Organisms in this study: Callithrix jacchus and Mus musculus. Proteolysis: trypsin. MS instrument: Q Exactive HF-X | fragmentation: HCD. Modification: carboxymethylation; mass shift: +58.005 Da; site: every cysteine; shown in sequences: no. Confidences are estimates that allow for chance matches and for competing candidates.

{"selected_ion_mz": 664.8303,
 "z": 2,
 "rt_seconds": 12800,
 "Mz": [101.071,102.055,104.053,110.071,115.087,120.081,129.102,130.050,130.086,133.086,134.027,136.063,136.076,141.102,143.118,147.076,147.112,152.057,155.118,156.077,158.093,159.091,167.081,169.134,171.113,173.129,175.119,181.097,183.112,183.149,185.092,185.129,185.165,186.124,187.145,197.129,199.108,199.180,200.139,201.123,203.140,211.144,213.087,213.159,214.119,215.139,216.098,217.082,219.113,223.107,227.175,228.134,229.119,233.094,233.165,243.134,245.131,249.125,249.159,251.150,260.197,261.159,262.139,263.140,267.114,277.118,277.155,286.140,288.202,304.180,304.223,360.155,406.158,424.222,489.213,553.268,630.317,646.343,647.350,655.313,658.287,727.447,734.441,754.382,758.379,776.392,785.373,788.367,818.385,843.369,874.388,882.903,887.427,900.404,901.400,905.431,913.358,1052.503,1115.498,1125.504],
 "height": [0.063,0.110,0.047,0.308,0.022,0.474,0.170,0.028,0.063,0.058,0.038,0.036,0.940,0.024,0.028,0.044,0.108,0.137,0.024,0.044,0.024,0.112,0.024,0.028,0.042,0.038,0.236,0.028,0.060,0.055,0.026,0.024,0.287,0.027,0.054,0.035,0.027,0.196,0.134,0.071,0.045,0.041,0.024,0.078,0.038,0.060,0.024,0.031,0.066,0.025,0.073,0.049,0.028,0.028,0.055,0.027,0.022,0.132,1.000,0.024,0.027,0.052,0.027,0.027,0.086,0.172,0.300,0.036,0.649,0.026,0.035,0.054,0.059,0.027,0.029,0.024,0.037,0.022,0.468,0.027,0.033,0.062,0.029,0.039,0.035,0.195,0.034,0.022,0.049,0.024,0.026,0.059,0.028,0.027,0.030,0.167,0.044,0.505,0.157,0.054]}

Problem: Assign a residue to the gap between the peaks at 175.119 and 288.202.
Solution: The gap is 113.083, which matches leucine or isoleucine (L/I), residue mass 113.084.

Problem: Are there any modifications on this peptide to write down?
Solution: Negative.

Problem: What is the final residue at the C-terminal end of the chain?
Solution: Arginine (R)

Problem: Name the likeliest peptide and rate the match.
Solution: YIFEEPFDIR - 99%

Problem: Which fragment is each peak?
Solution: 175.119 y1, 288.202 y2, 647.350 y5, 776.392 y6, 905.431 y7, 1052.503 y8, 277.155 b2, 424.222 b3, 553.268 b4, 158.093 y1-NH3, 630.317 y5-NH3, 758.379 y6-H2O, 887.427 y7-H2O, 249.159 a2, 201.123 internal DI-CO, 229.119 internal DI, 233.165 internal IF-CO, 245.131 internal PF, 249.125 internal FE-CO, 261.159 internal IF, 277.118 internal FE, 360.155 internal PFD, 406.158 internal FEE, 102.055 imm(E), 120.081 imm(F), 136.076 imm(Y)

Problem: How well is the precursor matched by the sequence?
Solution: Error in ppm: +0.9 (calculated m/z 664.8297).

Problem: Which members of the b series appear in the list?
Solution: b2, b3 and b4.

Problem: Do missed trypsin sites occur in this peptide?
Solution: There are none.

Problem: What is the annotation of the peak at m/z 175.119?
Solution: At m/z 175.119 the ion is y1, which denotes the last residue (R), charge 1+.